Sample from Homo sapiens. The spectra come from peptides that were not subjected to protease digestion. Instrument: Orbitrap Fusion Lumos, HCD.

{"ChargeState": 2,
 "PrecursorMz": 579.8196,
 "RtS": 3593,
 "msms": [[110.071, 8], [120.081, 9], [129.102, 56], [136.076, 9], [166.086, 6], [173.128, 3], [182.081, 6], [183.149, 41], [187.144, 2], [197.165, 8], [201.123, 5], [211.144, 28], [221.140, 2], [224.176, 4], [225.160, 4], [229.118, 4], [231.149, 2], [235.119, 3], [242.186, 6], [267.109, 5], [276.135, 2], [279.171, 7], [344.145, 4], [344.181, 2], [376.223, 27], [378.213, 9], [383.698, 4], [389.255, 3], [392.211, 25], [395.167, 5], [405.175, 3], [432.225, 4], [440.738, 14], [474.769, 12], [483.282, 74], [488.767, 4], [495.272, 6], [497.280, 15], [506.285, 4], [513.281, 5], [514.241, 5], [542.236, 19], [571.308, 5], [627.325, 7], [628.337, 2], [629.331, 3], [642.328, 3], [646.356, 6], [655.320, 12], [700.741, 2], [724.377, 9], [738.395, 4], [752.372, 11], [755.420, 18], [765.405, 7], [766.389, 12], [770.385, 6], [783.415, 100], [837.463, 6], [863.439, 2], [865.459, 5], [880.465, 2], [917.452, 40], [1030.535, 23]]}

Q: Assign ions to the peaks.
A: 166.086 y1 +F; 279.171 y2 +I; 376.223 y3 +P; 513.281 y4 +H; 642.328 y5 +E; 770.385 y6 +Q; 917.452 y7 +F; 1030.535 y8 +L; 242.186 b2 +KL; 389.255 b3 +F; 646.356 b5 +QE; 783.415 b6 +H; 392.211 b6^2+; 880.465 b7 +P; 440.738 b7^2+; 497.280 b8^2+ +I; 495.272 y4-18; 752.372 y6-18; 224.176 b2-18; 225.160 b2-17; 629.331 b5-17; 765.405 b6-18; 766.389 b6-17; 383.698 b6-17^2+; 863.439 b7-17; 432.225 b7-17^2+; 488.767 b8-17^2+; 755.420 a6; 571.308 p-17^2+; 183.149 internal PI-28; 211.144 internal PI; 235.119 internal HP; 267.109 internal EH; 276.135 internal FQ; 395.167 internal QEH; 405.175 internal FQE; 542.236 internal FQEH; 110.071 immonium H; 120.081 immonium F

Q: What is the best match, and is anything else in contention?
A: {"KLFQEHPIF": 0.99}